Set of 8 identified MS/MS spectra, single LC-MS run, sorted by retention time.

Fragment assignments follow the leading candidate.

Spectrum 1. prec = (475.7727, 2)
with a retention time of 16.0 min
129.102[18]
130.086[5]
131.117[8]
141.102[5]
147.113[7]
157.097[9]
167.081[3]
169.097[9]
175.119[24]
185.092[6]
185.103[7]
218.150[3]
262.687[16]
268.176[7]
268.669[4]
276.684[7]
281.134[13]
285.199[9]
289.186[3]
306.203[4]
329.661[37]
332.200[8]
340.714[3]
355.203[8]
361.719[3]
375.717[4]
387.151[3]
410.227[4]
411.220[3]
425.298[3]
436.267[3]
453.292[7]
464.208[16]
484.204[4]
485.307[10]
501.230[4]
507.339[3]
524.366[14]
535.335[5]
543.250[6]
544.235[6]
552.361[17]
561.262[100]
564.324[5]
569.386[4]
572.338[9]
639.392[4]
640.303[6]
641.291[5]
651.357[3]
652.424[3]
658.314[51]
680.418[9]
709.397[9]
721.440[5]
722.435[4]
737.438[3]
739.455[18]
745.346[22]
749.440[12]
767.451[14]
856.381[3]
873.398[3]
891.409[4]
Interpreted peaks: y1 at 147.113, y2 at 218.150, y3 at 289.186, y5 at 485.307, y6 at 572.338, y7 at 709.397, y7++ at 355.203, y1-H2O at 129.102, y1-NH3 at 130.086, y8-H2O++ at 410.227
Interpretation: LQHSPVAAK
Confidence: 0.90
PTMs: none; Calculated monoisotopic mass: 949.5345 Da; Bonds covered: 6 of 8
Probable co-eluting peptide: KRPAVQSPPSSDR, charge 3, m/z 475.59; its peaks: y1 at 175.119, b4 at 453.292, y4 at 464.208, b5 at 552.361, y5 at 561.262, y6 at 658.314, b6 at 680.418, y7 at 745.346, b7 at 767.451, y8 at 873.398

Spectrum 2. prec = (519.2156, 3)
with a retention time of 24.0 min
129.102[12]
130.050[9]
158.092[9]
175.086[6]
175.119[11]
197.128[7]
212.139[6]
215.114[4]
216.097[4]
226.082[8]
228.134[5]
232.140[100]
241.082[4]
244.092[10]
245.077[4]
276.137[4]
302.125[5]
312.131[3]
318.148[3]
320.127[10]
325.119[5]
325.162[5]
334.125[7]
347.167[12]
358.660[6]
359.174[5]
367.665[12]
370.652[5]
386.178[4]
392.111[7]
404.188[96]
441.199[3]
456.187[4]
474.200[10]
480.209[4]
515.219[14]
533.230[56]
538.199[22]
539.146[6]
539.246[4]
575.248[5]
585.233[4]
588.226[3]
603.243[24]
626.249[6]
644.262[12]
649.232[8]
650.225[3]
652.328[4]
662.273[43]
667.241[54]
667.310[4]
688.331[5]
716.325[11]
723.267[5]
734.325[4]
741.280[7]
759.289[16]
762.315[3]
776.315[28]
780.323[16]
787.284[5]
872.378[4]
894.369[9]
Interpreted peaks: y1 at 175.119, y2 at 232.140, y3 at 347.167, y4 at 404.188, y5 at 533.230, y6 at 662.273, y7 at 776.315, b2 at 276.137, b4 at 538.199, b5 at 667.241, b5++ at 334.125, b6 at 780.323, b7 at 894.369, y1-NH3 at 158.092, y2-NH3 at 215.114, y4-H2O at 386.178, y5-H2O at 515.219, y6-H2O at 644.262, y7-NH3 at 759.289, y8-NH3 at 872.378, b2-CH4SO at 212.139, b3-CH4SO at 359.174, b4-CH4SO at 474.200, b5-CH4SO at 603.243, b5-H2O at 649.232, b5-H2O++ at 325.119, b6-CH4SO at 716.325, b6-H2O at 762.315, internal-NE-CO at 216.097, internal-NE-H2O at 226.082, internal-LN at 228.134, internal-NE at 244.092, internal-DE at 245.077, internal-M(+15.99)DE at 392.111, internal-M(+15.99)M(+15.99)DE at 539.146
Interpretation: KM(+15.99)M(+15.99)DELNEEGDGR
Confidence: 0.99
PTMs: oxidation on M2 and oxidation on M3; Calculated monoisotopic mass: 1554.6290 Da; Bonds covered: 10 of 12

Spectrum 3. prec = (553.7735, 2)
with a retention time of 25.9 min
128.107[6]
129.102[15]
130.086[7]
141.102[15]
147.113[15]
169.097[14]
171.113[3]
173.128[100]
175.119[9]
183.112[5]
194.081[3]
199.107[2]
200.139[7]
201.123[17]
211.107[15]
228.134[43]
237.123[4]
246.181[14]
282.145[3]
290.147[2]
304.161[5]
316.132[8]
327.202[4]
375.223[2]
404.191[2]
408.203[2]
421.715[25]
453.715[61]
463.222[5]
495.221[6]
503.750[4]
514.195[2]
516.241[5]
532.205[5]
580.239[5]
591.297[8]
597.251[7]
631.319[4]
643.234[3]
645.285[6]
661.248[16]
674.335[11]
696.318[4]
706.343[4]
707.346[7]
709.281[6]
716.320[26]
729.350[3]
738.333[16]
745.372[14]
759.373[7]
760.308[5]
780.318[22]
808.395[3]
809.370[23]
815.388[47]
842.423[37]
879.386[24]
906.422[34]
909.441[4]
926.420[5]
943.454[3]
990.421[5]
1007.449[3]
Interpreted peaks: y1 at 147.113, y2 at 246.181, y3 at 375.223, y5 at 591.297, y6 at 738.333, y7 at 809.370, y8 at 906.422, y8++ at 453.715, b2 at 201.123, y1-H2O at 129.102, y1-NH3 at 130.086, y6-CH4SO at 674.335, y7-CH4SO at 745.372, y8-CH4SO at 842.423, y8-CH4SO++ at 421.715, b2-H2O at 183.112, a2 at 173.128, internal-PAM(+15.99) at 316.132, internal-PAM(+15.99)SE at 532.205, internal-PAM(+15.99)SEE at 661.248
Interpretation: TVPAM(+15.99)SEEVK
Confidence: 0.99
PTMs: oxidation on M5; Calculated monoisotopic mass: 1105.5325 Da; Bonds covered: 7 of 9

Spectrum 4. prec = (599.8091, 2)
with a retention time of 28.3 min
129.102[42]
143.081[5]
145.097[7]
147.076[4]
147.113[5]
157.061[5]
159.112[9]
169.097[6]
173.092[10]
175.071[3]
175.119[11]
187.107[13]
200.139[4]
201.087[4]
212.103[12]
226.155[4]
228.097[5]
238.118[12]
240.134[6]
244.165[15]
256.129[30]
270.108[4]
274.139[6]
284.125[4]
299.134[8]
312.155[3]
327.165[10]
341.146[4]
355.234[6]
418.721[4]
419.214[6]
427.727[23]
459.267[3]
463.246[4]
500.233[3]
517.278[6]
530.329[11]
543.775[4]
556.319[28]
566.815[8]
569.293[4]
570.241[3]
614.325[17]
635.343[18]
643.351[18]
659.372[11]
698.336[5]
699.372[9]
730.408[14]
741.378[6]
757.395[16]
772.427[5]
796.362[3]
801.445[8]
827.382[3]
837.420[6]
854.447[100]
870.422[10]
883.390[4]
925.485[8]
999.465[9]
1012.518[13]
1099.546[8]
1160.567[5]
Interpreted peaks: y1 at 175.119, y5 at 459.267, y6 at 556.319, y7 at 643.351, y8 at 757.395, y9 at 854.447, y9++ at 427.727, y10 at 925.485, y10++ at 463.246, y11 at 1012.518, y12 at 1099.546, b2 at 187.107, b3 at 274.139, y9-NH3 at 837.420, y9-H2O++ at 418.721, y9-NH3++ at 419.214, b2-H2O at 169.097, b3-H2O at 256.129, b4-H2O at 327.165, a2 at 159.112, internal-SS-CO at 147.076, internal-SS-H2O at 157.061, internal-SS at 175.071, internal-PN at 212.103, internal-PNS at 299.134
Interpretation: VSSAPNSPGGVAR
Confidence: 0.99
PTMs: none; Calculated monoisotopic mass: 1197.6102 Da; Bonds covered: 9 of 12

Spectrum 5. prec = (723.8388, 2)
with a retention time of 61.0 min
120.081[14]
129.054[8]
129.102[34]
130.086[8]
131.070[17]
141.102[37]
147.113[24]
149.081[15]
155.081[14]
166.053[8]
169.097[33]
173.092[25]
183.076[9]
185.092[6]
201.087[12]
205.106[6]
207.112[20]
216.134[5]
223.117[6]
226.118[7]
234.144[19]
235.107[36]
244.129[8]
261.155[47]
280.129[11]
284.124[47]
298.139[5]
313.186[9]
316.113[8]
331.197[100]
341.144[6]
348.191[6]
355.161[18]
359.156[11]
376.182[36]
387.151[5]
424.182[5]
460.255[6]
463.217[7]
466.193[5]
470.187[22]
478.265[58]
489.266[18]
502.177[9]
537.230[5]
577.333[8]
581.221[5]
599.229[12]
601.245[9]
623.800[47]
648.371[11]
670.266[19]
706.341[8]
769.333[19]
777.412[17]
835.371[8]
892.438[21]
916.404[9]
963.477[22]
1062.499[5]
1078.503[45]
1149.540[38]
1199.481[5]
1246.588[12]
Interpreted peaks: y1 at 147.113, y2 at 234.144, y3 at 331.197, y4 at 478.265, y5 at 577.333, y6 at 648.371, y7 at 777.412, y8 at 892.438, y9 at 963.477, y10 at 1078.503, y11 at 1149.540, y12 at 1246.588, y12++ at 623.800, b2 at 201.087, b3 at 298.139, b7 at 670.266, y1-H2O at 129.102, y1-NH3 at 130.086, y2-H2O at 216.134, y3-H2O at 313.186, y4-H2O at 460.255, b2-H2O at 183.076, b3-H2O at 280.129, b5-H2O at 466.193, b6-H2O at 537.230, a2 at 173.092, internal-AP-CO at 141.102, internal-AP at 169.097, internal-PS at 185.092, internal-PAD at 284.124, internal-ADE at 316.113, internal-APAD at 355.161, internal-ADEA at 387.151, internal-PADAD at 470.187, internal-PADADE at 599.229, imm. F at 120.081
Interpretation: EAPADADEAVFPSK
Confidence: 0.99
PTMs: none; Calculated monoisotopic mass: 1445.6674 Da; Bonds covered: 12 of 13

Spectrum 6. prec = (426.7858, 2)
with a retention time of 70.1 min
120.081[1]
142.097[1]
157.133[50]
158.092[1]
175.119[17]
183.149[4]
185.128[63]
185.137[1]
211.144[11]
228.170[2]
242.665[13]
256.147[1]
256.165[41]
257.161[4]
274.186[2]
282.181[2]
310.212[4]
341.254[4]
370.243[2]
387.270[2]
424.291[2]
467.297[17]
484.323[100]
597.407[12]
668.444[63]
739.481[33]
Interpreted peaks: y1 at 175.119, y2 at 274.186, y3 at 387.270, y4 at 484.323, y4++ at 242.665, y5 at 597.407, y6 at 668.444, y7 at 739.481, y7++ at 370.243, b2 at 185.128, b3 at 256.165, y1-NH3 at 158.092, y2-NH3 at 257.161, y4-NH3 at 467.297, a2 at 157.133, a3 at 228.170, internal-IP-CO at 183.149, internal-IP at 211.144, internal-AIP at 282.181, internal-PLV at 310.212
Interpretation: LAAIPLVR
Confidence: 0.99
PTMs: none; Calculated monoisotopic mass: 851.5593 Da; Bonds covered: 7 of 7

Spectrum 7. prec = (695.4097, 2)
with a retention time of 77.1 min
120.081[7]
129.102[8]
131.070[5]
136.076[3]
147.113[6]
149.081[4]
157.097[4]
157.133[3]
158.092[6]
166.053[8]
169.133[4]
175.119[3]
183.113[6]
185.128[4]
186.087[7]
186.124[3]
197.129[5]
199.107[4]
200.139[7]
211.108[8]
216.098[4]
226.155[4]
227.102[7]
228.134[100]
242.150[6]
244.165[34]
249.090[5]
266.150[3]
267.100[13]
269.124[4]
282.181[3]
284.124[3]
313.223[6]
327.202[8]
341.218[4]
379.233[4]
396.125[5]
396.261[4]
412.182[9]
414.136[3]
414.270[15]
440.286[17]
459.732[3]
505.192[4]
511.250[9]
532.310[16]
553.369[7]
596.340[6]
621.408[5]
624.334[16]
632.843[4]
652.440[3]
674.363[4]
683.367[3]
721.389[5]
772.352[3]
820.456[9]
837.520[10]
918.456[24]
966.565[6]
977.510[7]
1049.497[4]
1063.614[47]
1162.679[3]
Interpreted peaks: y1 at 147.113, y2 at 244.165, y4 at 440.286, y5 at 553.369, y6 at 652.440, y8 at 837.520, y9 at 966.565, y10 at 1063.614, y10++ at 532.310, y11 at 1162.679, b2 at 228.134, b3 at 327.202, y1-H2O at 129.102, y2-H2O at 226.155, b2-NH3 at 211.108, a2 at 200.139, internal-GQ-CO at 158.092, internal-VP-CO at 169.133, internal-GQ at 186.087, internal-VP at 197.129, internal-PE-CO at 199.107, internal-PE at 227.102, internal-PEG at 284.124, internal-QVL at 341.218, internal-PEGQ at 412.182, internal-PEGQV at 511.250, internal-PEGQVL at 624.334
Interpretation: INVPEGQVLPVPK
Confidence: 0.99
PTMs: none; Calculated monoisotopic mass: 1388.8028 Da; Bonds covered: 9 of 12

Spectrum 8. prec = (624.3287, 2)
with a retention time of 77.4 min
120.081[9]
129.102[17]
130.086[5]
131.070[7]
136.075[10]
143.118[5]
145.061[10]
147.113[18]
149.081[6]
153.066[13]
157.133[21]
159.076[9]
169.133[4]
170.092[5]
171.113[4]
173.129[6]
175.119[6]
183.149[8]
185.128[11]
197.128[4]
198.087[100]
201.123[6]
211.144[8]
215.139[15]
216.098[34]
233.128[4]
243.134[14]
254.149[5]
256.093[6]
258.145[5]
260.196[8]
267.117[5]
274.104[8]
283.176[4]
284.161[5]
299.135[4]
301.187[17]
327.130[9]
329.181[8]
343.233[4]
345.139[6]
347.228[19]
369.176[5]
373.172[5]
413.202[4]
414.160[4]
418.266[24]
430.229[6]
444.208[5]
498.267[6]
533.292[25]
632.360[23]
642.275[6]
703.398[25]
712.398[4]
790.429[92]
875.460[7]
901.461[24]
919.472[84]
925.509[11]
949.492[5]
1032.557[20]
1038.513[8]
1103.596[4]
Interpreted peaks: y1 at 147.113, y2 at 260.196, y3 at 347.228, y4 at 418.266, y5 at 533.292, y6 at 632.360, y7 at 703.398, y8 at 790.429, y9 at 919.472, y10 at 1032.557, y11 at 1103.596, b2 at 145.061, b3 at 216.098, b4 at 329.181, y1-H2O at 129.102, y1-NH3 at 130.086, y9-H2O at 901.461, b3-H2O at 198.087, a4 at 301.187, internal-AV-CO at 143.118, internal-AL-CO at 157.133, internal-SA at 159.076, internal-AV at 171.113, internal-SL-CO at 173.129, internal-AL at 185.128, internal-SL at 201.123, internal-LE-CO at 215.139, internal-LE at 243.134, internal-DAS-H2O at 256.093, internal-SAV at 258.145, internal-DAS at 274.104, internal-SAVD at 373.172
Interpretation: GSALESAVDASLK
Confidence: 0.99
PTMs: none; Calculated monoisotopic mass: 1246.6405 Da; Bonds covered: 11 of 12

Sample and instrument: In terms of species, the sample is from Marchantia polymorpha. Peptides were produced with trypsin as the protease. For these measurements the instrument was Orbitrap Exploris 480 and fragmentation was done by HCD.